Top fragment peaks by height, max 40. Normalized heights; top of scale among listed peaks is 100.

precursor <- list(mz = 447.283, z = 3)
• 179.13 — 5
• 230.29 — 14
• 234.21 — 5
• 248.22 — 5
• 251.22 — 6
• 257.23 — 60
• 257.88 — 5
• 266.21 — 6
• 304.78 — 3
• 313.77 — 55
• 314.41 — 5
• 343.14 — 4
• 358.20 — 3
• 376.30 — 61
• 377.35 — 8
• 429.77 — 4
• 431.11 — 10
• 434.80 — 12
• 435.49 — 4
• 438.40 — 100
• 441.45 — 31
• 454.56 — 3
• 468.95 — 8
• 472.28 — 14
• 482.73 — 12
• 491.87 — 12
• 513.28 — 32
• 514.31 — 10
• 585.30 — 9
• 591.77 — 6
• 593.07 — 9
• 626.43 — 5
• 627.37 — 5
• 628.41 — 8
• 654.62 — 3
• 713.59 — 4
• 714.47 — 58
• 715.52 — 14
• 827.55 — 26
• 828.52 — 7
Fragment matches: 376.30 [y1] | 513.28 [y2] | 257.23 [y2²⁺] | 626.43 [y3] | 313.77 [y3²⁺] | 434.80 [y5²⁺] | 343.14 [b1] | 472.28 [b2] | 585.30 [b3] | 714.47 [b4] | 827.55 [b5] | 482.73 [b6²⁺] | 441.45 [precursor-H2O³⁺] | 377.35 [y1 13C] | 514.31 [y2 13C] | 715.52 [b4 13C] | 828.52 [b5 13C]
Possible sequences:
1. (tmt)-IQ(deam)LELHK(tmt) 99%
Calculated mass: 1338.8277 Da; Intensity explained: 64%; Protein match: Aminoacyl-histidine dipeptidase (PAPYR_4967, A0ABQ8UIW2); Organism: Paratrimastix pyriformis; Neutral mass: 1338.827 Da; Order not shown by the fragments: none

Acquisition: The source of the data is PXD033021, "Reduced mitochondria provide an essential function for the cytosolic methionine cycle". Source species: Paratrimastix pyriformis. The protease used was trypsin. These are CID spectra acquired on Orbitrap Fusion. The fragment scans are low resolution (about ±0.5 m/z).